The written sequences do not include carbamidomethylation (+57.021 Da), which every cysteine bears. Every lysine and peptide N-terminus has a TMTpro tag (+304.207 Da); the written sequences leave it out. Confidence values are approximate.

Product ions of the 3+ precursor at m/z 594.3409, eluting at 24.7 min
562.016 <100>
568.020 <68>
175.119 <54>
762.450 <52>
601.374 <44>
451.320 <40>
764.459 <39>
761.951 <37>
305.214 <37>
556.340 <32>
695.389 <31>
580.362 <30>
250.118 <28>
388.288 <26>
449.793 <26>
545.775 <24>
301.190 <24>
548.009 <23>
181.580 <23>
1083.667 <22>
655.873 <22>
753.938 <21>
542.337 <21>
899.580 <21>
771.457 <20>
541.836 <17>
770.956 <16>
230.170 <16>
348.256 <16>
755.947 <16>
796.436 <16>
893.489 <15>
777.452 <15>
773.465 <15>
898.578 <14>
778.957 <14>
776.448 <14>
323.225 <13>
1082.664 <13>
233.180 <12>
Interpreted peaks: {"y1": 175.12, "y5": 898.58, "y5++": 449.79, "y7": 1082.66, "y7++": 541.84, "b3-H3PO4": 601.37, "b3-H3PO4++": 301.19, "tag ion": 305.21, "y7++ isotope": 542.34}
Sequence: RAS(+79.97)PSPPPKR - 90%
Modifications: phosphorylation on S3; Chemical formula: C63[13C]14H132N19[15N]4O22P; Calculated monoisotopic mass: 1780.0006 Da; Precursor error: +0.2 ppm; Backbone bonds with an ion: 3 of 9; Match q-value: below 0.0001; Protein match: Serine/arginine repetitive matrix protein 1 (SRRM1, Q8IYB3); Order not shown by the fragments: R1-S3, P4-S5, P6-K9

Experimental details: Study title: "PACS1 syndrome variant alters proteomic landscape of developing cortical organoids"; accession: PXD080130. This sample is of Homo sapiens origin. Sample conditions: material: cortical organoids. The digest was prepared with trypsin. Fragmentation: HCD; instrument: Orbitrap Fusion Lumos.